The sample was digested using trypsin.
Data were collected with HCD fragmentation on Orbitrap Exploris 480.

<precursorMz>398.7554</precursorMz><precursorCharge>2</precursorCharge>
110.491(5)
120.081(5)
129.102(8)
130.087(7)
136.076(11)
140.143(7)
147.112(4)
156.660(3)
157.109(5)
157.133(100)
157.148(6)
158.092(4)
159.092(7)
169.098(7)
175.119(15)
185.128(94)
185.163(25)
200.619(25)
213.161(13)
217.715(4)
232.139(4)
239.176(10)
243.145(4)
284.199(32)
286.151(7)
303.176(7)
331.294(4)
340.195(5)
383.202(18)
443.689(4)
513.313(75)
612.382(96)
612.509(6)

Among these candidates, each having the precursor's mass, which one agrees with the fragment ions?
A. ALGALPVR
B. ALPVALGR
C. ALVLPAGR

Option C. The number of matched b and y ions is 3 for A, 4 for B and 8 for C.

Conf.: firm, 99%
Fragment assignments: y1-H2O 157.109, a2 157.133, y1-NH3 158.092, int PA 169.098, y1 175.119, b2 185.128, int LV-CO 185.163, y4++ 200.619, int LV 213.161, y2 232.139, b3 284.199, y3-NH3 286.151, y3 303.176, y4-NH3 383.202, y5 513.313, y6 612.382